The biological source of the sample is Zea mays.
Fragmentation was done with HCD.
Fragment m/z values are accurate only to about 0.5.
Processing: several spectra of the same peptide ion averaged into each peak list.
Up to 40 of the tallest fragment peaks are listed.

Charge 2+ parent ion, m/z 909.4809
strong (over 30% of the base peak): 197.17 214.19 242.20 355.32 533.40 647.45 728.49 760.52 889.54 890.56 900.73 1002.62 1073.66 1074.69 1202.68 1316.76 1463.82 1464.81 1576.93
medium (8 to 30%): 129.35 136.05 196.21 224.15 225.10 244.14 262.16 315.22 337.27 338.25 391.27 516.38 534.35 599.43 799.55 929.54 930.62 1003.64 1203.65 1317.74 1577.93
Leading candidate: QLIFNEAIELNPNFR [near certain, 99%]
Cleavages seen: 10 of 14; Residues the ladder does not order: Q1-L2, P12-R15
Labelled peaks:
mz,ion
214.19,a2
224.15,b2-18
242.20,b2
337.27,b3-18
338.25,b3-17
355.32,b3
516.38,y4-17
533.40,y4
534.35,y4 isotope
599.43,b5-17
647.45,y5
728.49,b6-17
760.52,y6
799.55,b7-17
889.54,y7
890.56,y7 isotope
900.73,parent-18^2+
929.54,b8
1002.62,y8
1003.64,y8 isotope
1073.66,y9
1074.69,y9 isotope
1202.68,y10
1203.65,y10 isotope
1316.76,y11
1317.74,y11 isotope
1463.82,y12
1464.81,y12 isotope
1576.93,y13
1577.93,y13 isotope